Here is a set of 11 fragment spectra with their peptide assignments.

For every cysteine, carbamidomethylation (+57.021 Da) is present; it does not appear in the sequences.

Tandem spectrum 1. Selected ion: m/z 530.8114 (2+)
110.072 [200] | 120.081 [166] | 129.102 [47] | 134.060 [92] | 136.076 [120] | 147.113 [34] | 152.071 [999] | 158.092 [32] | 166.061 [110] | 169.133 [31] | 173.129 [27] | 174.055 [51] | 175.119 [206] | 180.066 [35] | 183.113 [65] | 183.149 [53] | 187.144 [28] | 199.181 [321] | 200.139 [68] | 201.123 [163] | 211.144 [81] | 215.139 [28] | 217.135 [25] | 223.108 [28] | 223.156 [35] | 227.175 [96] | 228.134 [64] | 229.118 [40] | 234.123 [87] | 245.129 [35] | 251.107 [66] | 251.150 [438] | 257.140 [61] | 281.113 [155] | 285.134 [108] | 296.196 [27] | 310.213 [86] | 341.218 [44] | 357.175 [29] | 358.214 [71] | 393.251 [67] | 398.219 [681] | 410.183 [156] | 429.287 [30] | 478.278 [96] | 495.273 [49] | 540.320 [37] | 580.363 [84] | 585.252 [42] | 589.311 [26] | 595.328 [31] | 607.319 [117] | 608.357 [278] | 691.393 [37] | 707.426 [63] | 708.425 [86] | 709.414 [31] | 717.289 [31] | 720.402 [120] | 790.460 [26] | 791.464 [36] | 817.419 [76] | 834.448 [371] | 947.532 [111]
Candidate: ILNIELW(+3.99)R
Confidence: highly likely, 90%
Peak identities: 834.448 -> y6, 199.181 -> a2, 175.119 -> y1, 720.402 -> y5, 607.319 -> y4, 947.532 -> y7, 478.278 -> y3, 227.175 -> b2, 817.419 -> y6-NH3, 341.218 -> b3, 158.092 -> y1-NH3, 357.175 -> int NIE, 589.311 -> y4-H2O

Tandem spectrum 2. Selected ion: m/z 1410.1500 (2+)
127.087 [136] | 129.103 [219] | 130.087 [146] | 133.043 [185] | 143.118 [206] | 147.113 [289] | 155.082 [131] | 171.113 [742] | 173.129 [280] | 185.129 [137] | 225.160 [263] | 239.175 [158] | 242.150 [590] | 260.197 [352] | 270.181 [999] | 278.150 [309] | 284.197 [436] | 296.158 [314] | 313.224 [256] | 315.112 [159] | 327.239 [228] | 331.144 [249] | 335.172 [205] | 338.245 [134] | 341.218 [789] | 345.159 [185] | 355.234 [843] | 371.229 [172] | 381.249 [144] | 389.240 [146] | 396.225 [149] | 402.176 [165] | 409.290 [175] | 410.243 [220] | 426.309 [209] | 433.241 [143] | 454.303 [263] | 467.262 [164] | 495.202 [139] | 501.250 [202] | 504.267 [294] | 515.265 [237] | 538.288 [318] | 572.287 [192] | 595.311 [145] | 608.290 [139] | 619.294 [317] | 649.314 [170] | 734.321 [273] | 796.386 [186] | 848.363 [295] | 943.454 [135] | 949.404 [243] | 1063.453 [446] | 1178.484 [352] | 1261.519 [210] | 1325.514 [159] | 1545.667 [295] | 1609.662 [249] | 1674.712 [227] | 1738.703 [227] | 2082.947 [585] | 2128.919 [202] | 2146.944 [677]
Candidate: VAVALCGPPTIEGNLM(+15.99)DNTNDDDELK picked at isotope +2
Confidence: almost certain, 99%
Peak identities: 270.181 -> b3, 355.234 -> int AVAL, 341.218 -> b4, 171.113 -> b2, 2146.944 -> y19, 242.150 -> int AVA, 2082.947 -> y19-CH4SO, 1063.453 -> y9, 284.197 -> int VAL, 260.197 -> y2, 1178.484 -> y10, 538.288 -> int PPTIE, 619.294 -> y5, 296.158 -> int PPT, 278.150 -> int PPT-H2O, 848.363 -> y7, 1545.667 -> y14-CH4SO, 504.267 -> y4, 147.113 -> y1, 734.321 -> y6, 454.303 -> b5, 313.224 -> a4, 1609.662 -> y14, 331.144 -> int LCG, 949.404 -> y8, 1738.703 -> y15, 1674.712 -> y15-CH4SO, 129.103 -> y1-H2O, 1261.519 -> y11-CH4SO, 426.309 -> a5, 143.118 -> a2, 2128.919 -> y19-H2O, 345.159 -> int ALC, 133.043 -> C(cam) immonium, 371.229 -> y3-H2O, 315.112 -> int CGP, 1325.514 -> y11, 130.087 -> y1-NH3, 389.240 -> y3, 595.311 -> int PPTIEG, 185.129 -> int AL, 127.087 -> int GP-CO, 155.082 -> int GP

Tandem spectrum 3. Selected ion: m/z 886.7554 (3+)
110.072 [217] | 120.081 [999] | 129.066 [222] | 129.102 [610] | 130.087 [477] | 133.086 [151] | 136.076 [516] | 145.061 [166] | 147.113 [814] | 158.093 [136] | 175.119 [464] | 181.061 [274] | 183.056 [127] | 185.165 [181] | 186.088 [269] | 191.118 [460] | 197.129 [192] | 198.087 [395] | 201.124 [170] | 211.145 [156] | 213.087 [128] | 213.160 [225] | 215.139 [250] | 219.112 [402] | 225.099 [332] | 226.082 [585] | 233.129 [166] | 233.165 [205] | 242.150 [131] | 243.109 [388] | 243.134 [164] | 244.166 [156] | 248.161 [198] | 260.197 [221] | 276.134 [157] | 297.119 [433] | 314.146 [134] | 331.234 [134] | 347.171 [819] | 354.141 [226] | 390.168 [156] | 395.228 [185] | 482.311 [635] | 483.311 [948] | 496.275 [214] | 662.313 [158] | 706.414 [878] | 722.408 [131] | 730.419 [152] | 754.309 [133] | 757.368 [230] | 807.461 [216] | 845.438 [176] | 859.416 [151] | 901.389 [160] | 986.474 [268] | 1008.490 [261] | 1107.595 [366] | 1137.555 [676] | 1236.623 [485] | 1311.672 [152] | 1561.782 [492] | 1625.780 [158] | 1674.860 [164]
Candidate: QNAGSGQEFIEM(+15.99)LVEYDRNEALK picked at isotope +1
Confidence: highly likely, 90%
Peak identities: 120.081 -> F immonium, 147.113 -> y1, 1137.555 -> y9, 129.102 -> y1-H2O, 226.082 -> b2-NH3, 136.076 -> Y immonium, 1561.782 -> y13-CH4SO, 1236.623 -> y10, 130.087 -> y1-NH3, 297.119 -> b3-NH3, 243.109 -> b2, 225.099 -> b2-H2O, 354.141 -> b4-NH3, 260.197 -> y2, 1674.860 -> y14-CH4SO, 901.389 -> b9-H2O, 1625.780 -> y13, 390.168 -> int IEM(+15.99), 730.419 -> y6, 314.146 -> b3, 331.234 -> y3, 754.309 -> b8-H2O

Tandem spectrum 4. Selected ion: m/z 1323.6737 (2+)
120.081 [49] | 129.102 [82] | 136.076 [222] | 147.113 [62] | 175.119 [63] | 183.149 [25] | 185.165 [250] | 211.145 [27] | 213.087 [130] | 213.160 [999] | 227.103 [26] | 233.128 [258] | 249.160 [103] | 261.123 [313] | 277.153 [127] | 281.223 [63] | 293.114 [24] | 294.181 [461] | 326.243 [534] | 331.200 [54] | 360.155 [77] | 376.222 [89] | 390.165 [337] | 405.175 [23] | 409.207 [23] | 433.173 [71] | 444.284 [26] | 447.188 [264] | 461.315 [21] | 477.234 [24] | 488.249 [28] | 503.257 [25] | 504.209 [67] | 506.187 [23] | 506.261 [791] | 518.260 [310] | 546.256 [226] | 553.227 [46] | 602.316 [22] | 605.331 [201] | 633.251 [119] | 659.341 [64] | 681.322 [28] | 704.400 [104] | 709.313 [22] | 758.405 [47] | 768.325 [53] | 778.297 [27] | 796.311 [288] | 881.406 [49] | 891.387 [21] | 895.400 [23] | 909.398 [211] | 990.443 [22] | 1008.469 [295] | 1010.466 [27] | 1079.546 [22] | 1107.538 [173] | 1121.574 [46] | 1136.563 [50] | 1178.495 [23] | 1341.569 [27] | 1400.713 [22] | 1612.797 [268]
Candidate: IVLYPYEGVPN(+0.98)GYAEYIVVPDFK
Confidence: highly likely, 90%
Peak identities: 213.160 -> b2, 506.261 -> y4, 326.243 -> b3, 294.181 -> y2, 390.165 -> int PYE, 261.123 -> int YP, 1612.797 -> y14, 447.188 -> int PYEG, 233.128 -> int YP-CO, 185.165 -> a2, 546.256 -> int PYEGV, 136.076 -> Y immonium, 605.331 -> y5, 213.087 -> int PN(+0.98), 277.153 -> y2-NH3, 633.251 -> int PN(+0.98)GYAE, 704.400 -> y6, 376.222 -> int VLY, 129.102 -> y1-H2O, 360.155 -> int PDF, 433.173 -> int PN(+0.98)GY, 504.209 -> int PN(+0.98)GYA, 147.113 -> y1, 120.081 -> F immonium, 553.227 -> int YPYE, 488.249 -> y4-H2O, 293.114 -> int YE, 477.234 -> int AEYI, 409.207 -> y3, 1400.713 -> y12

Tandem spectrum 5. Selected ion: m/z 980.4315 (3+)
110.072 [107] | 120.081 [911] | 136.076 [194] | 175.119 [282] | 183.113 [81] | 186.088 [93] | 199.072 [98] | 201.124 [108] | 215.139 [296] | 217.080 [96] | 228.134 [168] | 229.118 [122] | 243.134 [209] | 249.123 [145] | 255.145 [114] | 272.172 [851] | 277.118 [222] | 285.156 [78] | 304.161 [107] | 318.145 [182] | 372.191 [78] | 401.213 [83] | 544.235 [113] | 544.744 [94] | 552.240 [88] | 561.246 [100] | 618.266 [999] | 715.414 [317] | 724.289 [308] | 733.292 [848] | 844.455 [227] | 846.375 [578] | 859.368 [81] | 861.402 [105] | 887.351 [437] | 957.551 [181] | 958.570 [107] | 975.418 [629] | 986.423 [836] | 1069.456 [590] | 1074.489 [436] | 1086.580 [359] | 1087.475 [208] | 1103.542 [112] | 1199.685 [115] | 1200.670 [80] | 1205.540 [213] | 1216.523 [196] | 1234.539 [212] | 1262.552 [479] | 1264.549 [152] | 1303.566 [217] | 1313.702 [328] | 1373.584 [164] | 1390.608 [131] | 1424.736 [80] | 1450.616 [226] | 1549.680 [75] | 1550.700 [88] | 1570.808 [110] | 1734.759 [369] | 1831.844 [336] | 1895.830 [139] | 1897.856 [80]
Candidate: HGLEDGDYVTFSEVQGMVELN(+0.98)GCEPR
Confidence: almost certain, 99%
Peak identities: 618.266 -> y5, 120.081 -> F immonium, 272.172 -> y2, 733.292 -> y6, 986.423 -> b9, 975.418 -> y8, 1069.456 -> b10-H2O, 846.375 -> y7, 1262.552 -> y11, 887.351 -> b8, 1074.489 -> y9, 1734.759 -> b16, 724.289 -> b7, 215.139 -> int LE-CO, 175.119 -> y1, 1450.616 -> b13, 1303.566 -> b12-H2O, 1205.540 -> y10, 1234.539 -> b11, 243.134 -> int LE, 1087.475 -> b10, 1216.523 -> b11-H2O, 136.076 -> Y immonium, 228.134 -> int VQ, 1373.584 -> y12-NH3, 249.123 -> int TF, 1390.608 -> y12, 229.118 -> int EV, 255.145 -> y2-NH3, 544.235 -> b10^2, 201.124 -> int VT, 110.072 -> H immonium, 561.246 -> y4, 199.072 -> int SE-H2O, 217.080 -> int SE, 186.088 -> int QG, 552.240 -> b5, 401.213 -> y3, 183.113 -> int VT-H2O, 859.368 -> b16-NH3^2, 285.156 -> int VQG, 1549.680 -> b14

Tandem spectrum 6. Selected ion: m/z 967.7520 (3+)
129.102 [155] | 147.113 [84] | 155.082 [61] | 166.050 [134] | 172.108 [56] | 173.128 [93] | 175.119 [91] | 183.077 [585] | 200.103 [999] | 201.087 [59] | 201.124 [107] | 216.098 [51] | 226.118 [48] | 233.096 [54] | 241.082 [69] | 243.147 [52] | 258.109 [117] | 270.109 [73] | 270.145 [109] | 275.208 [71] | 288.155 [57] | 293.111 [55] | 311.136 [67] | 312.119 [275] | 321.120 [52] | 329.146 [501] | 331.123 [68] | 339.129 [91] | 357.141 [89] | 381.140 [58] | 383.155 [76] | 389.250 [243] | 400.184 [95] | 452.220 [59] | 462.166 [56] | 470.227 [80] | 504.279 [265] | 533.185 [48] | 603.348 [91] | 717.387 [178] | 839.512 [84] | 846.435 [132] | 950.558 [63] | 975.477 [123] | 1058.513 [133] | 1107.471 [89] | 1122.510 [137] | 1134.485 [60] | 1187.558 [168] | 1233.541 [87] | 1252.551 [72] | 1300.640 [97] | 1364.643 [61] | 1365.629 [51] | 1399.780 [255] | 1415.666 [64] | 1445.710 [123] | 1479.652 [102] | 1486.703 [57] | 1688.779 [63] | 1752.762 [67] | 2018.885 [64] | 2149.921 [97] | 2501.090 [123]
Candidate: AQEASSLMTNDSDADIEM(+15.99)EENVDNKK picked at isotope +1
Confidence: almost certain, 99%
Peak identities: 200.103 -> b2, 183.077 -> b2-NH3, 329.146 -> b3, 312.119 -> b3-NH3, 504.279 -> y4, 389.250 -> y3, 717.387 -> y6, 1187.558 -> y10-CH4SO, 129.102 -> y1-H2O, 1122.510 -> y9, 1058.513 -> y9-CH4SO, 846.435 -> y7, 975.477 -> y8, 2501.090 -> y22, 258.109 -> int QE, 270.145 -> int SSL-H2O, 201.124 -> int SL, 1479.652 -> y12, 2149.921 -> y19-CH4SO, 1300.640 -> y11-CH4SO, 400.184 -> b4, 173.128 -> int SL-CO, 603.348 -> y5, 1107.471 -> y19^2, 1233.541 -> y10-H2O, 147.113 -> y1, 383.155 -> b4-NH3, 275.208 -> y2, 331.123 -> int TND, 1752.762 -> y15, 311.136 -> b3-H2O, 2018.885 -> y18-CH4SO, 1415.666 -> y12-CH4SO, 1364.643 -> y11, 201.087 -> int EA, 288.155 -> int SSL, 1486.703 -> y13-CH4SO, 462.166 -> int MTND, 172.108 -> a2, 233.096 -> int MT, 243.147 -> int NK, 216.098 -> int TN

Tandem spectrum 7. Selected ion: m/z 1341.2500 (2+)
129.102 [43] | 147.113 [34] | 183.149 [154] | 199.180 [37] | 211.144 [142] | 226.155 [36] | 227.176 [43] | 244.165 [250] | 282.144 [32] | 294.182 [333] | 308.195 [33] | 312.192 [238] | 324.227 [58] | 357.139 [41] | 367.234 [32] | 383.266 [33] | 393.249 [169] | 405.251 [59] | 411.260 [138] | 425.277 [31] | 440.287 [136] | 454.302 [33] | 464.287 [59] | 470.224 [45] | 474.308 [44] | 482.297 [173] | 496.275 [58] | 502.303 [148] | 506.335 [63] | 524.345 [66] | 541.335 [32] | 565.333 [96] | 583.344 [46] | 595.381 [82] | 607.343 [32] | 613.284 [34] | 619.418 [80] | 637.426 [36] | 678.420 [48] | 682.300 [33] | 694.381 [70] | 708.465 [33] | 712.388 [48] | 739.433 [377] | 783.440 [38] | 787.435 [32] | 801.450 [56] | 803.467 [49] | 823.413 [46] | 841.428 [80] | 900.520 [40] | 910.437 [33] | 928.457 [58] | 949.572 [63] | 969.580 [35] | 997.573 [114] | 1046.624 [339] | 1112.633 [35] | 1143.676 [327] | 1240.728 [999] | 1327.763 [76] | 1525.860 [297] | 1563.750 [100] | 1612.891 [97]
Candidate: IIPITVATEESPTSPPPPLPTTPVPK picked at isotope +2
Confidence: almost certain, 99%
Peak identities: 1240.728 -> y12, 739.433 -> y7, 1046.624 -> y10, 294.182 -> int PVP, 1143.676 -> y11, 1525.860 -> y15, 244.165 -> y2, 312.192 -> int PIT, 482.297 -> int PITVA, 183.149 -> int IP-CO, 502.303 -> int PPPPL, 211.144 -> int IP, 411.260 -> int PITV, 440.287 -> y4, 1612.891 -> y16, 619.418 -> b6-H2O, 1327.763 -> y13, 949.572 -> y9, 405.251 -> int PPPL, 324.227 -> b3, 496.275 -> int PTTPV, 583.344 -> int PITVAT, 227.176 -> b2, 129.102 -> y1-H2O, 199.180 -> a2, 226.155 -> y2-H2O, 637.426 -> b6, 147.113 -> y1, 308.195 -> int PPL, 708.465 -> b7, 282.144 -> int SPP, 541.335 -> y5, 607.343 -> int PPLPTT, 425.277 -> int IPIT

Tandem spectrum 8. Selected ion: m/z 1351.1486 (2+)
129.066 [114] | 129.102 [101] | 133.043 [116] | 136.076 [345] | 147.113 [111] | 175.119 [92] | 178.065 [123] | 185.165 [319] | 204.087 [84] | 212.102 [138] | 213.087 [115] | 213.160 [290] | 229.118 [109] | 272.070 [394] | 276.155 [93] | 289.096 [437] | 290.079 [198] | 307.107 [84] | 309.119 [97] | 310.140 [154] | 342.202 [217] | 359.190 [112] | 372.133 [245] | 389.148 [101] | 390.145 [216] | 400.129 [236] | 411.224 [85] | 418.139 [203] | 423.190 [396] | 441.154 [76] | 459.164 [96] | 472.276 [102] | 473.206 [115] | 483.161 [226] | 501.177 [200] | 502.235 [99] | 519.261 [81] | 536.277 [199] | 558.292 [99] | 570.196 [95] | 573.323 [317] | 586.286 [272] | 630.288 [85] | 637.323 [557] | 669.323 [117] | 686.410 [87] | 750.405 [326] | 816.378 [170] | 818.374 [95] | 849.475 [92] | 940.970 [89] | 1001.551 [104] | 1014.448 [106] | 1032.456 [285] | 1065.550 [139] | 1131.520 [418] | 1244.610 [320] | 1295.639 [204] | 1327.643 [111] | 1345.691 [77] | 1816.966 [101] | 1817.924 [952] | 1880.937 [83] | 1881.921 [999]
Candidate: LVECQTSPPDYLTESEVITLM(+15.99)EK picked at isotope +3
Confidence: almost certain, 99%
Peak identities: 637.323 -> y5, 423.190 -> y3, 136.076 -> Y immonium, 750.405 -> y6, 185.165 -> a2, 573.323 -> y5-CH4SO, 213.160 -> b2, 586.286 -> int PPDYL, 372.133 -> int CQT-H2O, 400.129 -> int ECQ-H2O, 342.202 -> b3, 390.145 -> int CQT, 1295.639 -> y11, 418.139 -> int ECQ, 536.277 -> y4, 310.140 -> int PPD, 1065.550 -> y9, 133.043 -> C(cam) immonium, 473.206 -> int PPDY, 359.190 -> y3-CH4SO, 147.113 -> y1, 1001.551 -> y9-CH4SO, 472.276 -> y4-CH4SO, 129.102 -> y1-H2O, 389.148 -> int VEC, 502.235 -> b4, 818.374 -> b7, 276.155 -> y2, 849.475 -> y7, 940.970 -> y16^2, 686.410 -> y6-CH4SO, 630.288 -> b5, 1880.937 -> y16

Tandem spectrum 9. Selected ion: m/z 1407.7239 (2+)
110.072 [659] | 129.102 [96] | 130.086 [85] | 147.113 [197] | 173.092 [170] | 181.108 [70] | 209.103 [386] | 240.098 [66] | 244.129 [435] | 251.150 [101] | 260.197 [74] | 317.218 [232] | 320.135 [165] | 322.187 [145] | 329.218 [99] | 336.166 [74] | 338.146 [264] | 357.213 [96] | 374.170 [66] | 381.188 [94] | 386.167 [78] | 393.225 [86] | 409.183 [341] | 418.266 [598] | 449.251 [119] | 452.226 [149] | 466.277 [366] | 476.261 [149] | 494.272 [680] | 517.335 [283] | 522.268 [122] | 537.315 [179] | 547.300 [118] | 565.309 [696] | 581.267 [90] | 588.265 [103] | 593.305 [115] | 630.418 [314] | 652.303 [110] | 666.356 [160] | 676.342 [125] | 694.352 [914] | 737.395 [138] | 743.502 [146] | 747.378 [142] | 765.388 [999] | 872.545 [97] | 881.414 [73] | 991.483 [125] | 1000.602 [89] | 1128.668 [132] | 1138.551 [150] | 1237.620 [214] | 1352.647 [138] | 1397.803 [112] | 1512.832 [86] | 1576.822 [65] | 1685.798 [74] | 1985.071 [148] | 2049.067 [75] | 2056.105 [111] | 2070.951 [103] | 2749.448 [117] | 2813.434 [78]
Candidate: TAAIHAEAPEFVDM(+15.99)SVQQEILVTGIK picked at isotope +1
Confidence: almost certain, 99%
Peak identities: 765.388 -> b8, 694.352 -> b7, 565.309 -> b6, 494.272 -> b5, 110.072 -> H immonium, 418.266 -> y4, 244.129 -> b3, 209.103 -> int HA, 466.277 -> a5, 409.183 -> int HAEA, 630.418 -> y6, 517.335 -> y5, 338.146 -> int HAE, 317.218 -> y3, 1237.620 -> b12, 147.113 -> y1, 537.315 -> a6, 173.092 -> b2, 320.135 -> int HAE-H2O, 666.356 -> a7, 1138.551 -> b11, 476.261 -> b5-H2O, 743.502 -> y7, 322.187 -> int AIH, 747.378 -> b8-H2O, 737.395 -> a8, 1352.647 -> b13, 1128.668 -> y10, 991.483 -> b10, 676.342 -> b7-H2O, 547.300 -> b6-H2O, 1397.803 -> y13-CH4SO, 2056.105 -> y19-CH4SO, 588.265 -> int PEFVD, 2070.951 -> b19, 251.150 -> int IH, 329.218 -> a4, 872.545 -> y8, 129.102 -> y1-H2O, 357.213 -> b4, 1000.602 -> y9, 1512.832 -> y14-CH4SO, 393.225 -> int AAIH, 130.086 -> y1-NH3, 2813.434 -> precursor, 386.167 -> int QQE, 2049.067 -> y18, 1685.798 -> b16, 260.197 -> y2, 181.108 -> int HA-CO, 374.170 -> int PEF, 1576.822 -> y14

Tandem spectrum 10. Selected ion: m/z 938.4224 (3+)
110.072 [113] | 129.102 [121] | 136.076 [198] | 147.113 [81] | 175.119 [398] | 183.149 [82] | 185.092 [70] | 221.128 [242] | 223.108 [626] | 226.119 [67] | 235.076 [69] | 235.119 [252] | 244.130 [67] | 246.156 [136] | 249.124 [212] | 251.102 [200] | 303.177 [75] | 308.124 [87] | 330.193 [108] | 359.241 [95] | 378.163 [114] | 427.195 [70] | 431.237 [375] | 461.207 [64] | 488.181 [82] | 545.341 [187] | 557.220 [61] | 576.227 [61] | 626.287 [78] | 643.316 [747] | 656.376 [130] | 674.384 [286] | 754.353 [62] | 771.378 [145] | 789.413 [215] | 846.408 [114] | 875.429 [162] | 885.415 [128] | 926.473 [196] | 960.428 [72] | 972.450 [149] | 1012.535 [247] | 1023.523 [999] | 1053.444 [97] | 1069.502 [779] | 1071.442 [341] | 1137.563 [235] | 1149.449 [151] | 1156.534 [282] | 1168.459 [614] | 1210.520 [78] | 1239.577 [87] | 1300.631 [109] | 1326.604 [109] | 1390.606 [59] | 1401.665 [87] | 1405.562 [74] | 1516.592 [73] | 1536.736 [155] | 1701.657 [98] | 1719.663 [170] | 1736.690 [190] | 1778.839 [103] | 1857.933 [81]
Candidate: SYGTNLSEDKDPLSM(+15.99)SPSNQPDQQR picked at isotope +3
Confidence: highly likely, 90%
Could also be: SYGTN(+0.98)LSEDKDPLSM(+15.99)SPSNQPDQQR picked at isotope +2 (less likely, 5%)
Peak identities (top candidate): 1069.502 -> y9, 643.316 -> y5, 223.108 -> a2, 175.119 -> y1, 431.237 -> y3, 1156.534 -> y10, 251.102 -> b2, 136.076 -> Y immonium, 1536.736 -> y14-CH4SO, 972.450 -> y8, 771.378 -> y6, 885.415 -> y7, 1326.604 -> y12-CH4SO, 1239.577 -> y11-CH4SO, 308.124 -> b3, 626.287 -> y5-NH3, 1210.520 -> b11, 303.177 -> y2, 427.195 -> int PSNQ, 754.353 -> b14^2, 1390.606 -> y12

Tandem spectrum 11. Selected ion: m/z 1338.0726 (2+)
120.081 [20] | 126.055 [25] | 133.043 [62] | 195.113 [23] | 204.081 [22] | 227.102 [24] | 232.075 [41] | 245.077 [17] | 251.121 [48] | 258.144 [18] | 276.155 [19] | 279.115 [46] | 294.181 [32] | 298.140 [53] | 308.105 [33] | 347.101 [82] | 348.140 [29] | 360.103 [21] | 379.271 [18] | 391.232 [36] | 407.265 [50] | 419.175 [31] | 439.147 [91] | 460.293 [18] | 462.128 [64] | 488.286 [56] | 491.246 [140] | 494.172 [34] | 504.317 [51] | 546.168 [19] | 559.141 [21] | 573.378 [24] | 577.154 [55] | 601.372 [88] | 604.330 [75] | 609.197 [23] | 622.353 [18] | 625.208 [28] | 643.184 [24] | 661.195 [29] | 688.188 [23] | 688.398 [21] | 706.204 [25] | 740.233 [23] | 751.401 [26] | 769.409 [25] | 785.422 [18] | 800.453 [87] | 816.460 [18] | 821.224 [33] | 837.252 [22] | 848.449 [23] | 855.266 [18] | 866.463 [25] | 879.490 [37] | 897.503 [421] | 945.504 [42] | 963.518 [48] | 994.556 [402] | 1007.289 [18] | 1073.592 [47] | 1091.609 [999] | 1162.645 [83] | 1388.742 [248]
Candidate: MFCADDDEDGEPEAPPPPVISQEK picked at isotope +2
Confidence: almost certain, 99%
Peak identities: 1091.609 -> y10, 897.503 -> y8, 994.556 -> y9, 1388.742 -> y13, 491.246 -> y4, 439.147 -> b3, 601.372 -> int PPPPVI, 800.453 -> y7, 1162.645 -> y11, 347.101 -> int CAD, 604.330 -> y5, 462.128 -> int CADD, 133.043 -> C(cam) immonium, 488.286 -> int PPPPV, 298.140 -> int PEA, 504.317 -> int PPPVI, 407.265 -> int PPVI, 251.121 -> a2, 1073.592 -> y10-H2O, 279.115 -> b2, 232.075 -> int CA, 879.490 -> y8-H2O, 391.232 -> int PPPV, 494.172 -> int FCAD, 308.105 -> int FC, 294.181 -> int PPV, 625.208 -> b5, 227.102 -> int EP, 195.113 -> int PP, 740.233 -> b6, 204.081 -> int CA-CO, 837.252 -> b7-H2O, 360.103 -> int DDE, 120.081 -> F immonium, 276.155 -> y2, 855.266 -> b7, 258.144 -> y2-H2O, 622.353 -> int PPVISQ, 245.077 -> int DE

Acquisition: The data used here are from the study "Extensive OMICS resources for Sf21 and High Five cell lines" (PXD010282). Organisms in this study: Spodoptera frugiperda and Trichoplusia ni. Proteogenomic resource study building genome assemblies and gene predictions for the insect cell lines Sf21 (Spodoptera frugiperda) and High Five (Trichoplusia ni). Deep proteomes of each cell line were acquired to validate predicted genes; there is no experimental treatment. The protease here was trypsin. The software merged each recognised isotope cluster into one peak at charge 1.